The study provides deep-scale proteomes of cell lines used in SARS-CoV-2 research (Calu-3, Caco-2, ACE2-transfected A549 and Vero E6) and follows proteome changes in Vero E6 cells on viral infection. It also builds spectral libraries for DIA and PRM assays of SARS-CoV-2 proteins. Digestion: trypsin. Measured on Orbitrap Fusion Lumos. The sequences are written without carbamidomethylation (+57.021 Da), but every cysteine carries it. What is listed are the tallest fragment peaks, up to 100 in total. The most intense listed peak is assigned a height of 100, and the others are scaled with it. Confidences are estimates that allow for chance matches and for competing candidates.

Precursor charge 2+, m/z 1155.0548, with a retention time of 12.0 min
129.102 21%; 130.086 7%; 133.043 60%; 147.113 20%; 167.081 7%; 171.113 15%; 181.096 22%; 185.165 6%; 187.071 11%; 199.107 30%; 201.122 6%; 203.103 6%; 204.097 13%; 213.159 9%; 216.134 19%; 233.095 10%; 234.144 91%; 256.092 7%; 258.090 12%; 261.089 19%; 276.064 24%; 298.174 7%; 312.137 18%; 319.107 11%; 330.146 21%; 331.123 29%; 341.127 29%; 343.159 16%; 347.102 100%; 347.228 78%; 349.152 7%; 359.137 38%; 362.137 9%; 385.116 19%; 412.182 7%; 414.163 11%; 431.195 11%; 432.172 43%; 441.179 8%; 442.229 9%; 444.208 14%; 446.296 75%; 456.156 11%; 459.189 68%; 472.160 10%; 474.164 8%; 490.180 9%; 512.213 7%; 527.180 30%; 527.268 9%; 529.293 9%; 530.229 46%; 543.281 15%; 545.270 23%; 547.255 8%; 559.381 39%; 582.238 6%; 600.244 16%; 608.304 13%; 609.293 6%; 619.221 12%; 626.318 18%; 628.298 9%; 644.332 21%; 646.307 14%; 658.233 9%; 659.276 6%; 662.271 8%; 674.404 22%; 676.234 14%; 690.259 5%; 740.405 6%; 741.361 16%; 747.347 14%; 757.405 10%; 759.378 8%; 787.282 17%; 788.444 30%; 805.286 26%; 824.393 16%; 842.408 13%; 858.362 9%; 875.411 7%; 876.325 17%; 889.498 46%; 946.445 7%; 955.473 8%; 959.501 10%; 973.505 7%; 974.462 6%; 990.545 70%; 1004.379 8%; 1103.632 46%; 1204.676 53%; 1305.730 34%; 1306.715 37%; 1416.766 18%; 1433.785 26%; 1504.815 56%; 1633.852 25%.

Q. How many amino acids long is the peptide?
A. 21 amino acid residues.

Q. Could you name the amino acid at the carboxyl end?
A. Lysine (K)

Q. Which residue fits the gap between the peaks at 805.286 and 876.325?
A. The residue matching the gap of 71.039 is alanine (A), residue mass 71.037.

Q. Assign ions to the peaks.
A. y1 = 147.113 | y2 = 234.144 | y3 = 347.228 | y4 = 446.296 | y5 = 559.381 | y6 = 674.404 | y7 = 788.444 | y8 = 889.498 | y9 = 990.545 | y10 = 1103.632 | y11 = 1204.676 | y12 = 1305.730 | y13 = 1433.785 | y14 = 1504.815 | y15 = 1633.852 | b2 = 187.071 | b3 = 347.102 | b7 = 805.286 | b8 = 876.325 | b9 = 1004.379 | y1-H2O = 129.102 | y1-NH3 = 130.086 | y2-H2O = 216.134 | y13-NH3 = 1416.766 | b6-H2O = 658.233 | b7-H2O = 787.282 | a3 = 319.107 | internal-PT-CO = 171.113 | internal-PT-H2O = 181.096 | internal-IV-CO = 185.165 | internal-PT = 199.107 | internal-IS = 201.122 | internal-TT = 203.103 | internal-IV = 213.159 | internal-TM = 233.095 | internal-CP = 258.090 | internal-ME = 261.089 | internal-DC = 276.064 | internal-PTM-H2O = 312.137 | internal-PTM = 330.146 | internal-TND = 331.123 | internal-CPT-H2O = 341.127 | internal-NDI = 343.159 | internal-CPT = 359.137 | internal-TME = 362.137 | internal-TTND = 432.172 | internal-NDIV = 442.229 | internal-TNDI = 444.208 | internal-PTME = 459.189 | internal-DCPT = 474.164 | internal-CPTM = 490.180 | internal-PTMEA = 530.229 | imm(C(cam)) = 133.043

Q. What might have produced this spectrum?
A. ADCPTMEAQTTLTTNDIVISK - 99%

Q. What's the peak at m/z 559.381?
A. What appears at m/z 559.381 is y5, namely the last 5 residues (IVISK), charge 1+.

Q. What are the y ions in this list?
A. y1, y2, y3, y4, y5, y6, y7, y8, y9, y10, y11, y12, y13, y14 and y15.